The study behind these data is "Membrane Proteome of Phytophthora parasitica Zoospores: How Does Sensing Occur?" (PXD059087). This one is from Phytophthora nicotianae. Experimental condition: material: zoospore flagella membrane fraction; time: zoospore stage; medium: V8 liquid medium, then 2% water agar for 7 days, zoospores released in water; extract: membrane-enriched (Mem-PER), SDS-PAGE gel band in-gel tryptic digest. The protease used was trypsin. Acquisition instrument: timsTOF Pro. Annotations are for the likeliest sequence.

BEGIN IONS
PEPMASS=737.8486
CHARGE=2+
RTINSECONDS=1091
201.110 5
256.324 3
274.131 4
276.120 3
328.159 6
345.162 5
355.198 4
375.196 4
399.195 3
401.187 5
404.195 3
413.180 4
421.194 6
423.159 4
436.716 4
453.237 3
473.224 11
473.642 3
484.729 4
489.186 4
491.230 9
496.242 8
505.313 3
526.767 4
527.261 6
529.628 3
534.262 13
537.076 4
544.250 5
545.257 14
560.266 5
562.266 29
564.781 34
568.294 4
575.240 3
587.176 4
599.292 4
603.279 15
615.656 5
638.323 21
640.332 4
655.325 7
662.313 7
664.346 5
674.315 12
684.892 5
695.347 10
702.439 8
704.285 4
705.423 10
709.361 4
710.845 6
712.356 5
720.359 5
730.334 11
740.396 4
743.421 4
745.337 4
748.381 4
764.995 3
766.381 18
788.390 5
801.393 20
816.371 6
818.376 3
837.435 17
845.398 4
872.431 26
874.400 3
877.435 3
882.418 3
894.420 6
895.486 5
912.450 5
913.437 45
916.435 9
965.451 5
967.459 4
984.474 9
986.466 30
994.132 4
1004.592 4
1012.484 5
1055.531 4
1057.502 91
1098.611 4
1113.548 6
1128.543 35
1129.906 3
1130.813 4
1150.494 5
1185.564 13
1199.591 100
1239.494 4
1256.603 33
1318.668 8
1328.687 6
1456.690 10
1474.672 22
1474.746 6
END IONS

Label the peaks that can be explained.
1199.591 b16 | 1057.502 b14 | 913.437 y12 | 1128.543 b15 | 1256.603 b17 | 986.466 b13 | 562.266 b7 | 872.431 b11 | 801.393 b10 | 603.279 y8 | 674.315 y9 | 491.230 b6 | 984.474 y13 | 816.371 y11 | 345.162 b4-18 | 544.250 b7-18 | 1055.531 y14 | 745.337 y10 | 276.120 y3

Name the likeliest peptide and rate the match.
1. FGSAGAAPAAAGGAAAGAE | 0.99